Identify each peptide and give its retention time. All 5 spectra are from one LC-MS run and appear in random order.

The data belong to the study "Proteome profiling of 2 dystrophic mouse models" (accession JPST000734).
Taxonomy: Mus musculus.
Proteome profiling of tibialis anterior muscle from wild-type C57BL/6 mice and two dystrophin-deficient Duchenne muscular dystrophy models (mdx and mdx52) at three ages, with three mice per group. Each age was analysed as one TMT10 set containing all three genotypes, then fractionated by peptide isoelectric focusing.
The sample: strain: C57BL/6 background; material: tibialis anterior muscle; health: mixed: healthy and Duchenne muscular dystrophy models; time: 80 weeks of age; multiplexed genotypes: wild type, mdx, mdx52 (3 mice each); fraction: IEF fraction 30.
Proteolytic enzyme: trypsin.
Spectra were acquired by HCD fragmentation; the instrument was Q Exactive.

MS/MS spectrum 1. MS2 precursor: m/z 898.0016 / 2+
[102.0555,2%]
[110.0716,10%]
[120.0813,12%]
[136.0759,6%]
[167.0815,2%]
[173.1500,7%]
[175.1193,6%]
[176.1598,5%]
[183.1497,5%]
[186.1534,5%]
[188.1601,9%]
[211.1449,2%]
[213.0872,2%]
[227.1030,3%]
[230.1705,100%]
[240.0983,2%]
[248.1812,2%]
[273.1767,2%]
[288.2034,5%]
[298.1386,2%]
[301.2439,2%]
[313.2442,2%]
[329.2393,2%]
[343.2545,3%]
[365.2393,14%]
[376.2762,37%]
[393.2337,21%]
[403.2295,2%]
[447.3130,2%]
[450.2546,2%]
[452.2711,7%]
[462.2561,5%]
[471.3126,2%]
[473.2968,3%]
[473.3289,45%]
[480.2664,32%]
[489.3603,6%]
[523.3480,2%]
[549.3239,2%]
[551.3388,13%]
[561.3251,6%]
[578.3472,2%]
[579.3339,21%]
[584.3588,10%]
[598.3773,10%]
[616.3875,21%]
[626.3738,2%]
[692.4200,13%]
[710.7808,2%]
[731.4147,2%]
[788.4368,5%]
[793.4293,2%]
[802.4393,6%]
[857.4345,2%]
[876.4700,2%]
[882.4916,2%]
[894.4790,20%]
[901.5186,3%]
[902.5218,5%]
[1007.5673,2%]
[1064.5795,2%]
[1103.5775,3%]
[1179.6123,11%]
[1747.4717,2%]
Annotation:
376.28,y1
473.33,y2
616.39,y3
731.41,y4
788.44,y5
901.52,y6
1103.58,y8
393.23,b1
480.27,b2
579.33,b3
692.42,b4
894.48,b6
1007.57,b7
1064.58,b8
1179.61,b9
598.38,y3-H2O
462.26,b2-H2O
561.33,b3-H2O
876.47,b6-H2O
365.24,a1
452.27,a2
551.34,a3
136.08,imm. Y
230.17,whole tag
Rank 1: (tmt)-YSVLSDLGDE(me)PK(tmt)
How sure: high
Eluted at 51.8 min

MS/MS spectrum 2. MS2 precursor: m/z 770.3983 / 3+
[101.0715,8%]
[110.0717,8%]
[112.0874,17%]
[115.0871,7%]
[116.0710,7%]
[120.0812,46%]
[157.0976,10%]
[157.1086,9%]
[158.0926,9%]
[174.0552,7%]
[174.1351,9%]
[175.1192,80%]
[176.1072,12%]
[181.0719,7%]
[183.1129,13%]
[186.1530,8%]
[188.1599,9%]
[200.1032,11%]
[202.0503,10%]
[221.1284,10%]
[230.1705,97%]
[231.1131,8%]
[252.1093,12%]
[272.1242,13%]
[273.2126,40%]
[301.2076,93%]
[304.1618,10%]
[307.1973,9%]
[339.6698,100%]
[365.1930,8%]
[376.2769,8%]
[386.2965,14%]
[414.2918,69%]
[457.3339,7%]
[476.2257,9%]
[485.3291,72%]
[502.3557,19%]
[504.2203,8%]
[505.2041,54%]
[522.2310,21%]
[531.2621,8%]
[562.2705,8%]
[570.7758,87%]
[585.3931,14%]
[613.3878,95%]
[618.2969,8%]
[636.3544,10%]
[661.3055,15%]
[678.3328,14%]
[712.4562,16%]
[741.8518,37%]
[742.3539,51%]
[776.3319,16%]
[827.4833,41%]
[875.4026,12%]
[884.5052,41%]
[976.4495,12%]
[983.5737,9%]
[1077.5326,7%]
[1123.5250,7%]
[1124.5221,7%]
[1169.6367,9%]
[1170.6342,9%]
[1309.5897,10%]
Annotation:
175.12,y1
304.16,y2
522.23,y3
678.33,y4
339.67,y4²⁺
570.78,y8²⁺
741.85,y12²⁺
301.21,b1
414.29,b2
485.33,b3
613.39,b4
712.46,b5
827.48,b6
884.51,b7
983.57,b8
1169.64,b10
157.11,y1-H2O
158.09,y1-NH3
504.22,y3-H2O
505.20,y3-NH3
661.31,y4-NH3
776.33,y5-NH3
875.40,y6-NH3
976.45,y7-NH3
1123.53,y8-NH3
1309.59,y10-NH3
273.21,a1
386.30,a2
457.33,a3
585.39,a4
157.10,int. GV
200.10,int. AQ
272.12,int. VDG
101.07,imm. Q
112.09,imm. R-NH3
120.08,imm. F
230.17,whole tag
742.35,y12²⁺ iso1
1124.52,y8-NH3 iso1
1170.63,b10 iso1
Rank 1: (tmt)-ALAQVDGVADFTVDRW(diox)ER
How sure: high
Eluted at 49.9 min

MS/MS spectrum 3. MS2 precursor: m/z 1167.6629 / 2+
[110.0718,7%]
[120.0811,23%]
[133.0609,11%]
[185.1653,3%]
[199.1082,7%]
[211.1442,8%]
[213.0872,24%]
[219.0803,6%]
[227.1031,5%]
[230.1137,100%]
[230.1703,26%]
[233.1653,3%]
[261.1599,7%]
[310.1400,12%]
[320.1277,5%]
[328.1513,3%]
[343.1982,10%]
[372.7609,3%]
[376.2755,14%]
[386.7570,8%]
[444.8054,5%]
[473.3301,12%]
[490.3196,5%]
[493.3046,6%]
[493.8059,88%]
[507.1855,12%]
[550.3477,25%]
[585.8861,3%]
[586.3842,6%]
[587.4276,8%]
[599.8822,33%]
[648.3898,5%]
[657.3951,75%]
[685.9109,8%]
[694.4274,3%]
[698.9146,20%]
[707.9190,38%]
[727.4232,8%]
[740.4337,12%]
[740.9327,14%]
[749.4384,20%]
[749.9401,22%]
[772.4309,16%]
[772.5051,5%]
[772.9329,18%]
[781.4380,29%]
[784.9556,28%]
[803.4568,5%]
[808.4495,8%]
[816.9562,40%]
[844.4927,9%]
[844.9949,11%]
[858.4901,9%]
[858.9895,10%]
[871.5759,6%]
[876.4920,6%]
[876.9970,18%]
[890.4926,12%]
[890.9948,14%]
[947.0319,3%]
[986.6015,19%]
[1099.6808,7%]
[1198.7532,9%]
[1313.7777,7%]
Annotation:
133.06,y1
230.11,y2
343.20,y3
587.43,b1
772.51,b3
871.58,b4
986.60,b5
1099.68,b6
1198.75,b7
1313.78,b8
657.40,b8²⁺
707.92,b9²⁺
781.44,b10²⁺
816.96,b11²⁺
890.49,b12²⁺
947.03,b13²⁺
213.09,y2-NH3
648.39,b8-H2O²⁺
698.91,b9-H2O²⁺
772.43,b10-H2O²⁺
808.45,b11-NH3²⁺
211.14,int. IP
219.08,int. M(ox)A
233.17,int. FL-CO
261.16,int. FL
320.13,int. TM(ox)A
120.08,imm. F
230.17,whole tag
772.93,b10-H2O²⁺ iso1
890.99,b12²⁺ iso1
Rank 1: (tmt)-K(tmt)GQVDLVDTM(ox)AFLVIPN
How sure: very high
Eluted at 57.8 min

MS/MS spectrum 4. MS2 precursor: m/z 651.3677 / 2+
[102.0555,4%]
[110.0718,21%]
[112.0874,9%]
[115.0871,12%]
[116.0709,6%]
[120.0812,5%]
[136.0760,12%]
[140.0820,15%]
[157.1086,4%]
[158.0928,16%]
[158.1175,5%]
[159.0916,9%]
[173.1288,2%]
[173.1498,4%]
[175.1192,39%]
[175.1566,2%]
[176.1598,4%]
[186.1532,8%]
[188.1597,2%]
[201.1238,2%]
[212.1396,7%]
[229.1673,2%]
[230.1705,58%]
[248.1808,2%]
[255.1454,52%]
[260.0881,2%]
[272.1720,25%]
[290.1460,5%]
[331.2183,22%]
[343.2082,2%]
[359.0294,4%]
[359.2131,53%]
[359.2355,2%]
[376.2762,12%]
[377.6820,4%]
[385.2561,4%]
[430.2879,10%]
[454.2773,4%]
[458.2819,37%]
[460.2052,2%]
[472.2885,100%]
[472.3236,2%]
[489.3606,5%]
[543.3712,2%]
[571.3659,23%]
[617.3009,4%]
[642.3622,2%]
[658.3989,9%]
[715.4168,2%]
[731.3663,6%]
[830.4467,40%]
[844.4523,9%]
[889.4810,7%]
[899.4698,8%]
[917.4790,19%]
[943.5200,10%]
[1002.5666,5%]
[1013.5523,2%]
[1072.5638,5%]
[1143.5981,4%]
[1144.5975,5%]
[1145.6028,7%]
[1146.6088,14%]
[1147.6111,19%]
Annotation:
175.12,y1
272.17,y2
385.26,y3
472.29,y4
731.37,y7
844.45,y8
943.52,y9
359.21,b1
458.28,b2
571.37,b3
658.40,b4
715.42,b5
830.45,b6
917.48,b7
157.11,y1-H2O
158.09,y1-NH3
255.15,y2-NH3
454.28,y4-H2O
899.47,b7-H2O
331.22,a1
430.29,a2
543.37,a3
889.48,a7
642.36,precursor-H2O²⁺
173.13,int. LS-CO
201.12,int. LS
260.09,int. SGD
102.06,imm. E
112.09,imm. R-NH3
230.17,whole tag
Rank 1: (tmt)-EVLSGDSLPR
How sure: very high
Eluted at 37.3 min

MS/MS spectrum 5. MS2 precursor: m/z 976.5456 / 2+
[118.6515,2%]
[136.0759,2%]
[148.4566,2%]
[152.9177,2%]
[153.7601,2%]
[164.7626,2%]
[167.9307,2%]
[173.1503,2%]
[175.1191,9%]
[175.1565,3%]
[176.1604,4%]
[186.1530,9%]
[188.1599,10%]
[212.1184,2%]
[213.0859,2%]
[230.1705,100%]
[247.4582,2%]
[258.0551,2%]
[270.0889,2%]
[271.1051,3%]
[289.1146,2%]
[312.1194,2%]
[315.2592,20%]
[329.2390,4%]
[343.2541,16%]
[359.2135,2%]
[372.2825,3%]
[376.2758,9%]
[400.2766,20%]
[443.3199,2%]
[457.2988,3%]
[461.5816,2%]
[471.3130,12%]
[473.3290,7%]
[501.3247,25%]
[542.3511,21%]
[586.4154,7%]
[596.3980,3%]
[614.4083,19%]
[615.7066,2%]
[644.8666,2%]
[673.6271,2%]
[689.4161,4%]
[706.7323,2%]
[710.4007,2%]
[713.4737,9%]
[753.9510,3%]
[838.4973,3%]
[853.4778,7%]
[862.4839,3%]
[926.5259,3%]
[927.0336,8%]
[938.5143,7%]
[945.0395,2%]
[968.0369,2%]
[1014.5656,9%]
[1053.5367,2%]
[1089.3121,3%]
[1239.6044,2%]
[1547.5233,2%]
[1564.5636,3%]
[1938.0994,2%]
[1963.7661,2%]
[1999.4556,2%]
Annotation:
376.28,y1
710.40,y4
938.51,y5
1053.54,y6
1239.60,y8
343.25,b1
400.28,b2
501.32,b3
614.41,b4
713.47,b5
1014.57,b8
596.40,b4-H2O
315.26,a1
372.28,a2
473.33,a3
586.42,a4
968.04,precursor-NH3²⁺
136.08,imm. Y
230.17,whole tag
Rank 1: (tmt)-IGTLVGEDK(succ)YGNK(tmt)
How sure: high
Eluted at 46.5 min